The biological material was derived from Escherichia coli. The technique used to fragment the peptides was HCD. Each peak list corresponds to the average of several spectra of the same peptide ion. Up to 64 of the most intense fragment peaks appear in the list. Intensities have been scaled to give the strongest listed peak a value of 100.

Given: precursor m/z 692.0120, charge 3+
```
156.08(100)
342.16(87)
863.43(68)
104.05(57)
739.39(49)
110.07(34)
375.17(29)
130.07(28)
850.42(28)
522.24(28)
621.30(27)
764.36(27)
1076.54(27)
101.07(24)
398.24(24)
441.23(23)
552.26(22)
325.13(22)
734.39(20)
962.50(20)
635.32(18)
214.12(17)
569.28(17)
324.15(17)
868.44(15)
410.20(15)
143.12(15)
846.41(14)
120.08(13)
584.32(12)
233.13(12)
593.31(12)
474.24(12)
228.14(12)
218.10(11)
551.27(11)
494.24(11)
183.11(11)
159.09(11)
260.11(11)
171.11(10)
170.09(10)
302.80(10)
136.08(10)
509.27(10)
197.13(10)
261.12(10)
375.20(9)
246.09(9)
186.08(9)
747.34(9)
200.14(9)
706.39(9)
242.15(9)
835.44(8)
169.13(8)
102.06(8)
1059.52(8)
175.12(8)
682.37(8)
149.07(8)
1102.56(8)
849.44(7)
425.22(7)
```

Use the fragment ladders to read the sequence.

A precursor at m/z 692.0120 with charge 3+ means a neutral mass of 2073.014 Da.

Reading from the C-terminal end, the y series starts at water plus a proton (19.018):
y1 156.08: +137.06 = H
y2 342.16: +186.08 = W
y3 441.23: +99.07 = V
y4 569.28: +128.05 = Q
y5 682.37: +113.09 = L/I
y6 739.39: +57.02 = G
From: last y ion; to: whole peptide (MH+); difference: 1334.63 = a gap (residues unknown)

b-ion series, N-terminus onward, starting at 1.007 (a proton):
b2 197.13: +196.12 = tentatively P + V, order unknown
b4 474.24: +277.11 = tentatively N + Y, order unknown
b5 621.30: +147.06 = F
b6 734.39: +113.09 = L/I
b7 863.43: +129.04 = E
b8 962.50: +99.07 = V
b9 1076.54: +114.04 = N

Between the cleavages of b 1076.54 and y 739.39, by the precursor mass: 259.10 = tentatively C + R, or M + Q, order unknown

The steps fix [196.12][277.11]FLEVN[259.10]GLQVWH, where a mass stands for residues that they leave open. Read L as L or I.

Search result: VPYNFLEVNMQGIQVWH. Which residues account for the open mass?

196.12: VP, 196.121 by calculation
277.11: YN, 277.106 by calculation
259.10: MQ, 259.099 by calculation
The peptide's calculated mass is 2073.014 Da.

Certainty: secure, 99%
Fragment ions: y1 156.08 | y2 342.16 | b7 863.43 | immonium M 104.05 | y6 739.39 | immonium H 110.07 | int. PYN 375.17 | y7-NH3 850.42 | int. PYNF 522.24 | b5 621.30 | int. PYNFLE 764.36 | b9 1076.54 | immonium Q 101.07 | int. GIQV 398.24 | y3 441.23 | y4-NH3 552.26 | b6 734.39 | b8 962.50 | int. PYNFL 635.32 | int. VN 214.12 | y4 569.28 | y2-H2O 324.15 | int. GI-CO 143.12 | b7-NH3 846.41 | immonium F 120.08 | int. PY-CO 233.13 | a5 593.31 | b4 474.24 | int. QV 228.14 | int. NM-CO 218.10 | y4-H2O 551.27 | immonium W 159.09 | int. MQ 260.11 | int. GI 171.11 | immonium Y 136.08 | b2 197.13 | int. PY 261.12 | int. NFL 375.20 | int. NM 246.09 | int. QV-CO 200.14 | a6 706.39 | int. IQ 242.15 | a7 835.44 | a2 169.13 | immonium E 102.06 | b9-NH3 1059.52 | y5 682.37